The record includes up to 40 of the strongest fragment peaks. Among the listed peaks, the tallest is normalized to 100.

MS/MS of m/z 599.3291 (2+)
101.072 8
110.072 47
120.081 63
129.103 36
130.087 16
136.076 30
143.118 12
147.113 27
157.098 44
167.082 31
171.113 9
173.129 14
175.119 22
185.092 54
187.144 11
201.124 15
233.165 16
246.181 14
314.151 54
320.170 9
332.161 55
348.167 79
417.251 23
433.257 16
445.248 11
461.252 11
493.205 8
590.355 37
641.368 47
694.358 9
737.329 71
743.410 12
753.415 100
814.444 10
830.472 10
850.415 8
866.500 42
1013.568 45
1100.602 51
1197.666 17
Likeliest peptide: PSFIYGSSIVK [0.99]
Modifications: none
Molecular formula: C57H88N12O16
Monoisotopic mass: 1196.6441 Da
Share of listed intensity explained: 64%
Cleavages seen: 7 of 10
Protein: Putative enoyl-CoA reductase (ENCR, Q57ZC7)
Position in protein: 108-118
Observed mass: 1196.644 Da
Explained peaks: imm F 120.081, y1-H2O 129.103, y1-NH3 130.087, imm Y 136.076, y1 147.113, a2 157.098, b2-H2O 167.082, int(SI-CO) 173.129, b2 185.092, int(SI) 201.124, y2 246.181, b3-H2O 314.151, b3 332.161, a4 417.251, b4 445.248, y6 590.355, y7 753.415, y8 866.500, y9 1013.568, y10 1100.602

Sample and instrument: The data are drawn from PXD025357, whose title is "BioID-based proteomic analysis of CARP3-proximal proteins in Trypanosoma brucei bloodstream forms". Derived from Trypanosoma brucei. Sample details: material: cells; time: bloodstream form. Proteolysis: trypsin. Spectra were acquired on Q Exactive. Processing: isotope clusters collapsed and converted to charge 1; other peaks left as measured.